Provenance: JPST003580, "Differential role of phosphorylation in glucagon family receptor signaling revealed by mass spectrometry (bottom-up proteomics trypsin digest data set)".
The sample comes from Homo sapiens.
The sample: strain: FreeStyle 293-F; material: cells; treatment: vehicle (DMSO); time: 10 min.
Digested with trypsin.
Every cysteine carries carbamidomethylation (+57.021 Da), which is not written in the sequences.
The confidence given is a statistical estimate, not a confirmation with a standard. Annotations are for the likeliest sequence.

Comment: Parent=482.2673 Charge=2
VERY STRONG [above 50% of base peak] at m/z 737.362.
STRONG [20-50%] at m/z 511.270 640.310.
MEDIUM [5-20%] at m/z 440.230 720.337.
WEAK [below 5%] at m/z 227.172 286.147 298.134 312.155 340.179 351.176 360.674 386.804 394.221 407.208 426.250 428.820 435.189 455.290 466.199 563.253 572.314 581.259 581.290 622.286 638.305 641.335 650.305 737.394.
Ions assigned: y3 440.230; y4 511.270; y5 640.310; y6 737.362; b2 227.172; y2-NH3 286.147; y6-NH3 720.337; y6-NH3++ 360.674; int. PEA 298.134; int. EAHQ 466.199; int. PEAHQ 563.253
Best match: ILPEAHQR (99%)
PTMs: none
Formula: C42H70N14O12
Error: -10.1 ppm
Explained intensity: 84%
Taxon: Homo sapiens